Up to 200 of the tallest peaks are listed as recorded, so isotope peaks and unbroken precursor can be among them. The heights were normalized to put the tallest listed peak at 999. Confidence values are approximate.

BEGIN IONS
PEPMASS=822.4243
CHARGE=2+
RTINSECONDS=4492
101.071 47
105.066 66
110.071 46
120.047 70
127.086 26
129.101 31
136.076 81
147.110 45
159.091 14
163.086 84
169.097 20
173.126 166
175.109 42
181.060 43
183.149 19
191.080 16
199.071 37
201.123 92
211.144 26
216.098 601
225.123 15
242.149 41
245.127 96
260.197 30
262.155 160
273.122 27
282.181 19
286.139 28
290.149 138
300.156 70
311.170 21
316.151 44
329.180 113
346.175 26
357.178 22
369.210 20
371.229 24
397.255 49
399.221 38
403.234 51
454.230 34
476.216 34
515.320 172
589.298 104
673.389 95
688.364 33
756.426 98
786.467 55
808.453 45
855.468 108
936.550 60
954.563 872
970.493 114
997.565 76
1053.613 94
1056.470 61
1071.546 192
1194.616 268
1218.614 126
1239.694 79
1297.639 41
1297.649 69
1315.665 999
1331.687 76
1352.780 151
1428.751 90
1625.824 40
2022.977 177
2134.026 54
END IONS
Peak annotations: 260.197 is y2+; 397.255 is y3+; 855.468 is y8+; 970.493 is y9+; 1071.546 is y10+; 1218.614 is y11+; 1315.665 is y12+; 1428.751 is y13+; 216.098 is b2+; 329.180 is b3+; 129.101 is y1-H2O+; 1297.649 is y12-H2O+; 199.071 is b2-NH3+; 311.170 is b3-H2O+; 346.175 is int. PFT; 101.071 is Imm-Q; 110.071 is Imm-H
Leading candidate: SQLPFTDSSGNIHIK
Match confidence: confident, 99%
Could also be: none found
PTMs: none | Precursor error: +1.6 ppm | Intensity explained: 38% | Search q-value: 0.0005 | Peptide ends: one end was not made by the enzyme

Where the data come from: Derived from Acipenser baerii. The proteins had been digested by trypsin. Mass spectrometer: Orbitrap Exploris 480.